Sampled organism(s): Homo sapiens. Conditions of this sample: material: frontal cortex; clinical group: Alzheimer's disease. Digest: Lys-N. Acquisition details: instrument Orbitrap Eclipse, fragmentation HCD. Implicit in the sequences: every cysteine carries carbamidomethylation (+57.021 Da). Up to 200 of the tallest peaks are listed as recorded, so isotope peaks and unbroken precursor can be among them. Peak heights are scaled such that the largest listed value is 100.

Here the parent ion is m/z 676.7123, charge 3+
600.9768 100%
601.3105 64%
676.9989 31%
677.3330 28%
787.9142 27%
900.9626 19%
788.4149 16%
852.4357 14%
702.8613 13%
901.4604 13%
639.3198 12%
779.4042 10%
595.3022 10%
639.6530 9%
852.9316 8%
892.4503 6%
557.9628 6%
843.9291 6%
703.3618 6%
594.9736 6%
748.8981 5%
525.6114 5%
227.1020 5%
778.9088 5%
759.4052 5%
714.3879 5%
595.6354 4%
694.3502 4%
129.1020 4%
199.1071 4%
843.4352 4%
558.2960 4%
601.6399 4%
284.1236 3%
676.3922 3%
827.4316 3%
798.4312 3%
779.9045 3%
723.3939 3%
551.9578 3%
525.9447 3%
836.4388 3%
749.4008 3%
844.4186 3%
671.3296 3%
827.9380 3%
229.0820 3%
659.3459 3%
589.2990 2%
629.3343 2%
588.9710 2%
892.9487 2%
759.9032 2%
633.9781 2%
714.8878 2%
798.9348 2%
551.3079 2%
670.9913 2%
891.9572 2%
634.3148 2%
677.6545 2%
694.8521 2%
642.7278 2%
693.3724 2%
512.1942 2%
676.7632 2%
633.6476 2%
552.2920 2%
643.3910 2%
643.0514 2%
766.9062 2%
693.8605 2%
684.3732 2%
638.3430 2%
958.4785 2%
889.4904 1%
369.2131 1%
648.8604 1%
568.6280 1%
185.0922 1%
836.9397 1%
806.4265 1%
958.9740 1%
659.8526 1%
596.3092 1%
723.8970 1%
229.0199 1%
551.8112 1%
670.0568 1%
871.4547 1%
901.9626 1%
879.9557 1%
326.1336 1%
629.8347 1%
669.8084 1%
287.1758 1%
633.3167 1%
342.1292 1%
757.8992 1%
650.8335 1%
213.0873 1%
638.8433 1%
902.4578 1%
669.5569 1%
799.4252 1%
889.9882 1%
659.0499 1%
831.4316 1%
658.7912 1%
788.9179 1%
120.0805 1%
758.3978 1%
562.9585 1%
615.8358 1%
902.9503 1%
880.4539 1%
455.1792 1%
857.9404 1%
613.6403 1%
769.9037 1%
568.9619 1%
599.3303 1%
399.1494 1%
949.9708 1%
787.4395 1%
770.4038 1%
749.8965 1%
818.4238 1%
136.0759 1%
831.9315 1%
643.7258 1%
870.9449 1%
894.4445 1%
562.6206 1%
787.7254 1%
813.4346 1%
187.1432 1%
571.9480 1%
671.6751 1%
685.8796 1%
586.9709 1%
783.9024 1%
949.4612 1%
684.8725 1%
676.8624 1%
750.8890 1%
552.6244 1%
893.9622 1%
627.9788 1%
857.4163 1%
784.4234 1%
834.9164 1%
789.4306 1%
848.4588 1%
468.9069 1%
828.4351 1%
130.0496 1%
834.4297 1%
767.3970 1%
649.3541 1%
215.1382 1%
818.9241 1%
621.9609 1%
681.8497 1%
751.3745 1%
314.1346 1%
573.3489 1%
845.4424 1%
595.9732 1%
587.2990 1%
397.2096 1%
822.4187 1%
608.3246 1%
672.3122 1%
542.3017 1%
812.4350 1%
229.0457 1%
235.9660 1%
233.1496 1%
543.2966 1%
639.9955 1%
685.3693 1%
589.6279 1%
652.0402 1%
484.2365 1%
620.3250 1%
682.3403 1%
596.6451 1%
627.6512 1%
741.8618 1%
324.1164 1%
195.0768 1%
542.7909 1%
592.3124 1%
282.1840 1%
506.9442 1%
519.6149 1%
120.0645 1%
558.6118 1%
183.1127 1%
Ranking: {"KKAESPVKEEAVAEVVTIT": "90%"}
PTMs: none | Monoisotopic mass: 2027.1150 Da | Error: +0.0 ppm | Backbone bonds with an ion: 8 of 18 | Protein's organism: Homo sapiens
Peak labels: 120.0645 y1, 129.1020 b2 2+, 215.1382 y2-H2O, 233.1496 y2, 599.3303 b11 2+, 648.8604 b12 2+, 684.3732 b13 2+, 684.8725 b13 2+ 13C, 685.3693 b13 2+ 13C2, 685.8796 y13-NH3 2+, 723.3939 b7-NH3, 748.8981 b14 2+, 749.4008 b14 2+ 13C, 749.8965 b14 2+ 13C2, 789.4306 b15-H2O 2+, 798.4312 b15 2+, 798.9348 b15 2+ 13C, 889.4904 b17-H2O 2+, 889.9882 b17-H2O 2+ 13C